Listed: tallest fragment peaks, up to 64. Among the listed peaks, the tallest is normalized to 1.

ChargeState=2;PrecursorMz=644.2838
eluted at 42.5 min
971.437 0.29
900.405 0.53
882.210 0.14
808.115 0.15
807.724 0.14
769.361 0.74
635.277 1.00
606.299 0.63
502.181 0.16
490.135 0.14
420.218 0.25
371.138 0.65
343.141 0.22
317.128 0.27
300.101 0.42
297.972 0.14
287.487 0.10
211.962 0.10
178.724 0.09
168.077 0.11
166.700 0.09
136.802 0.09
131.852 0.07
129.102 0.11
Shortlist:
1. QGMAMYWGTSR	very strong
Modified residues: none | Formula: C55H82N16O16S2 | Calculated monoisotopic mass: 1286.5536 Da | Error: -0.4 ppm | Bond coverage: 5 of 10 | Precursor neutral mass: 1286.553 Da | Order not fixed by the main ion series: Q1-M3, G8-R11
Fragment assignments: b2-18 168.077, b3-17 300.101, b3 317.128, b4-17 371.138, y4 420.218, b5-17 502.181, y5 606.299, parent-18(2+) 635.277, y6 769.361, y7 900.405, y8 971.437

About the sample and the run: Sample: Homo sapiens. The peptide ions were fragmented by HCD.